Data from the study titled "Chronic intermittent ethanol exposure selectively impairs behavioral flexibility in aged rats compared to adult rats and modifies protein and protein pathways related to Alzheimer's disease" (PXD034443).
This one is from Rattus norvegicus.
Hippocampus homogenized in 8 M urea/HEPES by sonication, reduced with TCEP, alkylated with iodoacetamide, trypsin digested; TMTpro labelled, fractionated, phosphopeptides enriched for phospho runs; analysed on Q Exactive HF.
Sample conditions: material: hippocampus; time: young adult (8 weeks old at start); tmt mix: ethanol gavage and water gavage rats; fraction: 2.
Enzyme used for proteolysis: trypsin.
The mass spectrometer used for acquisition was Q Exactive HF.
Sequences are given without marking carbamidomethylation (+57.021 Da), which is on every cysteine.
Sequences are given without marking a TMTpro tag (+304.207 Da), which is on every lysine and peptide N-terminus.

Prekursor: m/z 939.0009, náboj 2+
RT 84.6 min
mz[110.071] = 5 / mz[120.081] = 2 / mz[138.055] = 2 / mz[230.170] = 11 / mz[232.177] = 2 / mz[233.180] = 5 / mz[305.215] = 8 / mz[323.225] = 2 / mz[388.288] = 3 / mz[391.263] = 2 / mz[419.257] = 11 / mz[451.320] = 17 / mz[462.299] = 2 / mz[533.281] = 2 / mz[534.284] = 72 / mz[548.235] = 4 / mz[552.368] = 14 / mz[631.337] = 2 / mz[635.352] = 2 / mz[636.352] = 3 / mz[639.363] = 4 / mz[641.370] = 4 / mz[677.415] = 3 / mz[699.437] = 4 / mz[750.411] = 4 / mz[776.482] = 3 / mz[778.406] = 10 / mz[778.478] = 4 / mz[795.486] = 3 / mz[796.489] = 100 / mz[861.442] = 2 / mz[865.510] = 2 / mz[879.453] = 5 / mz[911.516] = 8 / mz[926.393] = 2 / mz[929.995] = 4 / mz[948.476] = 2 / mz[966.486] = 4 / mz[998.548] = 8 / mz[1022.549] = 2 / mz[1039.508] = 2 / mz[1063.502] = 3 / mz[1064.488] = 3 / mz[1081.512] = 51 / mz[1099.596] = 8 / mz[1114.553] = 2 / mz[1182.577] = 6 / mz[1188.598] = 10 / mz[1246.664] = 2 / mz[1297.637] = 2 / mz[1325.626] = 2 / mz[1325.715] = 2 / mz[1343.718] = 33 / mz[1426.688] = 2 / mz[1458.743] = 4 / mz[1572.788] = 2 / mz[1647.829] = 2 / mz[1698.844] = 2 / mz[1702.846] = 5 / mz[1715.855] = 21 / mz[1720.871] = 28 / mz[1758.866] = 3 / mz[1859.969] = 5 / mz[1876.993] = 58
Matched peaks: y4 at 796.489; b2 at 534.284; precursor at 1876.993; b7 at 1081.512; y9 at 1343.718; y1 at 451.320; y2 at 552.368; b1 at 419.257; b4 at 778.406; y6 at 998.548; y7 at 1099.596; cleaved tag at 305.215; y5 at 911.516; b5 at 879.453; int(PFTSD) at 548.235; y4-H2O at 778.478; precursor-H2O²⁺ at 929.995; a4 at 750.411; y10 at 1458.743; y3 at 699.437; b6 at 966.486; b7-H2O at 1063.502; b7-NH3 at 1064.488; b10 at 1426.688; b5-H2O at 861.442; a1 at 391.263; b6-H2O at 948.476; b3 at 631.337; b9 at 1325.626; a9 at 1297.637; y8 at 1246.664; y9-H2O at 1325.715; Imm-F at 120.081
Putative peptide: NDPFTSDPFTK
Conf.: 0.99
Calculated mass: 1875.9864 Da | Precursor error: +0.5 ppm | Backbone bonds with an ion: 10 of 10 | Protein: Epidermal growth factor receptor substrate 15-like 1 (Eps15l1, A0A8I6A726) | Residues: 684-694 | Residues the ladder does not order: none